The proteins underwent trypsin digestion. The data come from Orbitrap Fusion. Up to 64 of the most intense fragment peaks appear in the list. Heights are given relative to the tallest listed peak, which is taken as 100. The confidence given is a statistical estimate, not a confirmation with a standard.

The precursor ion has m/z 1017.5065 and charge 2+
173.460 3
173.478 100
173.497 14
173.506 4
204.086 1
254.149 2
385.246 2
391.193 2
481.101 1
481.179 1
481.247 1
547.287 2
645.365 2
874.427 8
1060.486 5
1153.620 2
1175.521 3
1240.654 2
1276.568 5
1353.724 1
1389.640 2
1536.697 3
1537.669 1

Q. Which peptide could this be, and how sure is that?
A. ASILIM[Oxidation]LTDGEPTEGVTDR
Match confidence: 0.99

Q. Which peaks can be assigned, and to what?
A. {"y8+": 874.43, "y12+": 1276.57, "y10+": 1060.49, "y11+": 1175.52, "y14+": 1536.70, "b4+": 385.25, "y13+": 1389.64, "y5+": 547.29, "b6+": 645.37, "b3-H2O+": 254.15, "y3+": 391.19}

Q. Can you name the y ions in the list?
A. y3, y5, y8, y10, y11, y12, y13 and y14.

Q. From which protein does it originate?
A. Inter-alpha-trypsin inhibitor heavy chain H1 (ITIH1, Q29052), residues 387 to 405; the same sequence is also encoded elsewhere (other genes: 19).

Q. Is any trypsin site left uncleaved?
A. Missed sites: 0.